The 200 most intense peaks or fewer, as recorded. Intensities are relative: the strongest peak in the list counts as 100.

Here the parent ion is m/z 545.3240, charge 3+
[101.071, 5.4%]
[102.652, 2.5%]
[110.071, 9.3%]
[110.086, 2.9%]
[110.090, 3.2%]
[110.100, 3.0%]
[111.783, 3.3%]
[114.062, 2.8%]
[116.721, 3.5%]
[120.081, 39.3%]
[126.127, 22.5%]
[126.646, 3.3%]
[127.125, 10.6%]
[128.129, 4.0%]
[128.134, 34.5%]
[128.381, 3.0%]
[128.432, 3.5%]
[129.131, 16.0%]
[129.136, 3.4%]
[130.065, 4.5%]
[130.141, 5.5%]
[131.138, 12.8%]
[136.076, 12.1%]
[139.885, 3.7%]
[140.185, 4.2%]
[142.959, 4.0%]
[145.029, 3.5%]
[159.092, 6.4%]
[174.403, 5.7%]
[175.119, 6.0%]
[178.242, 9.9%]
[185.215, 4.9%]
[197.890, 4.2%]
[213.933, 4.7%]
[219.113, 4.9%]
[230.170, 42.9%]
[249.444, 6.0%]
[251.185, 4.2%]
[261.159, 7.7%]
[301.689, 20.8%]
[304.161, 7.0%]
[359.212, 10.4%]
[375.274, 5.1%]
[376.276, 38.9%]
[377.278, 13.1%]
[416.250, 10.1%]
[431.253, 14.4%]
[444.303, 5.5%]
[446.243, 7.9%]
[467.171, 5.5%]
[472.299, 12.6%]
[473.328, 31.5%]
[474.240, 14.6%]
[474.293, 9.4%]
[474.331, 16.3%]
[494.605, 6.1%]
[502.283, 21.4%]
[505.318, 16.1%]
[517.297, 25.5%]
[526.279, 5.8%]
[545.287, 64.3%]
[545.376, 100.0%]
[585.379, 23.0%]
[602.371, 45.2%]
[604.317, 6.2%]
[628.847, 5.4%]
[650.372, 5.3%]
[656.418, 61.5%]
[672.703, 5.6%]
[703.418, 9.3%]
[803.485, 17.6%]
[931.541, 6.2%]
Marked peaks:
m/z 101.071: immonium Q
m/z 120.081: immonium F
m/z 126.127: tag reporter
m/z 127.125: tag reporter
m/z 128.129: tag reporter
m/z 128.134: tag reporter
m/z 129.131: tag reporter
m/z 129.136: tag reporter
m/z 130.141: tag reporter
m/z 131.138: tag reporter
m/z 219.113: int AF
m/z 230.170: cleaved tag
m/z 301.689: y(3) 2+
m/z 359.212: b(1)
m/z 376.276: y(1)
m/z 377.278: y(1) isotope
m/z 444.303: a(2)
m/z 472.299: b(2)
m/z 505.318: y(2)
m/z 585.379: b(3)
m/z 602.371: y(3)
m/z 656.418: b(4)
m/z 703.418: y(4)
m/z 803.485: b(5)
m/z 931.541: b(6)
First choice: [TMT6plex]-ELLAFQTPEK[TMT6plex] [99%]
Molecular formula: C70[13C]8H126N14[15N]2O21
Mass error: +0.6 ppm
Backbone bonds with an ion: 9 of 9
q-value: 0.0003

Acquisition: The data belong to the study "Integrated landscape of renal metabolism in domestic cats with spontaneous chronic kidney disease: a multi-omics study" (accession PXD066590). Sample from Felis catus. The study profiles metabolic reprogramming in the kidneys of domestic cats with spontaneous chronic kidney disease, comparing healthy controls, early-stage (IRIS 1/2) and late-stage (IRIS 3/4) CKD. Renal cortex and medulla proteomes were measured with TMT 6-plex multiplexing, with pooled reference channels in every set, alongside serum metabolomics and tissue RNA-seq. Recorded for this sample: material: kidney medulla. The peptides result from digestion with trypsin. Tandem mass spectra were obtained on Orbitrap Fusion Lumos.